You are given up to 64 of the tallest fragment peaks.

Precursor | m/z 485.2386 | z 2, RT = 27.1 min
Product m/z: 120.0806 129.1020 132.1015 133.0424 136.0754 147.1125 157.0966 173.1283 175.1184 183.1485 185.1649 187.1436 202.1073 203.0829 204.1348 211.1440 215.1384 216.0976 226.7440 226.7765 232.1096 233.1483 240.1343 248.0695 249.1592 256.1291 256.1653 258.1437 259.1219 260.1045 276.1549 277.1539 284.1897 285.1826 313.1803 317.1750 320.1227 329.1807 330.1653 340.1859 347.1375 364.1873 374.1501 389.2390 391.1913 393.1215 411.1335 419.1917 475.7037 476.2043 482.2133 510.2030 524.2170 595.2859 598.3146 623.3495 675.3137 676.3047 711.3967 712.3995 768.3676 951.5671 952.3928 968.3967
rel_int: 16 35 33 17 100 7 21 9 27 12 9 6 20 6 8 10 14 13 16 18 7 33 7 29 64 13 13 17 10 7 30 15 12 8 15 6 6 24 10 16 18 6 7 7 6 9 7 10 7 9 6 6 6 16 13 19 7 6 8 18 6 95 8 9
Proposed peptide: IYSC(cam)VNTL, 98%
Formula: C42H68N10O14S | Monoisotopic mass: 968.4637 Da | Precursor mass error: -1.1 ppm | Intensity explained: 36% | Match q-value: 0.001 | Termini: one end was not made by the enzyme
Fragment annotation: 132.1015 (y1), 133.0424 (Imm-C(cam)), 136.0754 (Imm-Y), 215.1384 (y2-H2O), 233.1483 (y2), 249.1592 (a2), 277.1539 (b2), 329.1807 (y3-H2O), 330.1653 (y3-NH3), 347.1375 (int(SC(cam)V)), 364.1873 (b3), 374.1501 (int(C(cam)VN)), 393.1215 (int(YSC(cam)-H2O)), 411.1335 (int(YSC(cam))), 510.2030 (int(YSC(cam)V)), 524.2170 (b4), 675.3137 (y6-H2O)

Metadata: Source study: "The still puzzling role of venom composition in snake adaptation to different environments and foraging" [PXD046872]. Conditions of this sample: material: venom (pooled per species); extract: in-solution tryptic digest (FASP); setting: wild-caught, Amazon rainforest. Digestion of the proteins employed trypsin. For these measurements the instrument was Orbitrap Exploris 480.